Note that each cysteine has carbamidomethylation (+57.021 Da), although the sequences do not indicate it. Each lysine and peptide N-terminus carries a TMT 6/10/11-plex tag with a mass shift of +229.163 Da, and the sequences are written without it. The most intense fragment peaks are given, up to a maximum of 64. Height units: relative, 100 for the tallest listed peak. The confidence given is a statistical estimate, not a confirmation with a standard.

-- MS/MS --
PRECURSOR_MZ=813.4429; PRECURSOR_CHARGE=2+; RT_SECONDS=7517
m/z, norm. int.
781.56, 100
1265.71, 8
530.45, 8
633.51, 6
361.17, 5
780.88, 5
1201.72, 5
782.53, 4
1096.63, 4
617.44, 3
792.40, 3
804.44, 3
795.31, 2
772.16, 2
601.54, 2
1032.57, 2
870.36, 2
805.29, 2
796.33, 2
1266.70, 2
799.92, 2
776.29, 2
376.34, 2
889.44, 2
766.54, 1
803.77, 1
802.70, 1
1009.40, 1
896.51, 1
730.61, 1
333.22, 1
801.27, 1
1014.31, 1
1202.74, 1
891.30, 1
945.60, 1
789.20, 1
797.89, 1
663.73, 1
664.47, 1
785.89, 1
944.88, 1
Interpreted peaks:
- y10, 1265.71
- y3, 530.45
- y10 2+, 633.51
- b1, 361.17
- b8, 1096.63
- y4, 617.44
- parent-H2O 2+, 804.44
- y10 isotope, 1266.70
- y1, 376.34
- b6, 896.51
Best candidate: MPSFGM(ox)LSPGK
Assignment confidence: confident
Modifications: oxidation on M6
Calculated monoisotopic mass: 1624.8723 Da
Error: -0.6 ppm
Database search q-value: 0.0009
Order taken from the database: P2-M6, P9-G10

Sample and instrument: Species of origin: Homo sapiens. Digestion: trypsin. How were the spectra acquired? On Orbitrap Fusion, using CID. Fragments were measured at unit resolution, so match them within 0.5 m/z.